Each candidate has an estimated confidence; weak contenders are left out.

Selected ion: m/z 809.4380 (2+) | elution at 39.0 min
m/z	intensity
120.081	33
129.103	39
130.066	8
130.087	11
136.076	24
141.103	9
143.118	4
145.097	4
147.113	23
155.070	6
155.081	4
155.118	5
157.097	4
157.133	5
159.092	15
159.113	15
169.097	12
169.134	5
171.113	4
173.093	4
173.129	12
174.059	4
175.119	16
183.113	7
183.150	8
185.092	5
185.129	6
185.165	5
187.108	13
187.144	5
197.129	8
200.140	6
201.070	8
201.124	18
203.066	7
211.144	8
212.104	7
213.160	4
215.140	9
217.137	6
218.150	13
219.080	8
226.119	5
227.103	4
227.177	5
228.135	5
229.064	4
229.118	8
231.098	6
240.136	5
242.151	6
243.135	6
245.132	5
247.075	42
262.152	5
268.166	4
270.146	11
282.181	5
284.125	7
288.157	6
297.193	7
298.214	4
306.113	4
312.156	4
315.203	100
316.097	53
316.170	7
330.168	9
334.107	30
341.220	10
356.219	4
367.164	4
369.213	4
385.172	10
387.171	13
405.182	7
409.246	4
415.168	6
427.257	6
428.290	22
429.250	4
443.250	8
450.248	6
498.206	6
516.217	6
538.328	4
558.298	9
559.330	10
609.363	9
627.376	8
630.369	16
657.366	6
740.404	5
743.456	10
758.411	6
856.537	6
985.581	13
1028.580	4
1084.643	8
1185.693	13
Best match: MDSVTVELLAMLPAK (firm)
Mods: none | Molecular formula: C71H124N16O22S2 | Calculated mass: 1616.8518 Da | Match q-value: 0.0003 | Species: Nitrospira moscoviensis | Observed mass: 1616.861 Da | Stretches of unproven order: M1-D2
Annotation: y3 315.203, b3-H2O 316.097, b2 247.075, y1-H2O 129.103, b3 334.107, y1 147.113, y4 428.290, y2-NH3 201.124, y6 630.369, SV-CO internal 159.113, y11 1185.693, SV internal 187.108, y2 218.150, y9 985.581, PA internal 169.097, y1-NH3 130.087, SVT-H2O internal 270.146, y5 559.330, y7 743.456, PA-CO internal 141.103, TVE internal 330.168, EL-CO internal 215.140, y10 1084.643, TVEL internal 443.250, LP-CO internal 183.150, LP internal 211.144, a2 219.080, VE internal 229.118, y3-H2O 297.193, DS internal 203.066, LAM internal 316.170, LA internal 185.129, y8 856.537, y2-H2O 200.140, ML-CO internal 217.137, SVT internal 288.157, EL internal 243.135, b4-H2O 415.168, b5-H2O 516.217, ELLA internal 427.257, ML internal 245.132, LPA internal 282.181, LL internal 227.177, LA-CO internal 157.133, ELL internal 356.219, TVE-H2O internal 312.156, LLA internal 298.214, b2-H2O 229.064, a3 306.113

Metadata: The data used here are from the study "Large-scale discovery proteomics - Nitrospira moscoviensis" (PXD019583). Species of origin: Nitrospira moscoviensis. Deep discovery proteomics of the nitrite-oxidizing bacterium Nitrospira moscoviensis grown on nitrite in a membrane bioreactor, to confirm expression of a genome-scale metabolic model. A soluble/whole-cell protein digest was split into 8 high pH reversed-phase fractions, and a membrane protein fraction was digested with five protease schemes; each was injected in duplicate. Recorded for this sample: strain: M-1; genome: NZ_CP011801.1; material: cells; medium: NOB mineral salts medium with nitrite; setting: membrane bioreactor, steady state; extract: membrane protein fraction (DDM solubilised). The protease here was trypsin. For these measurements the instrument was Q Exactive.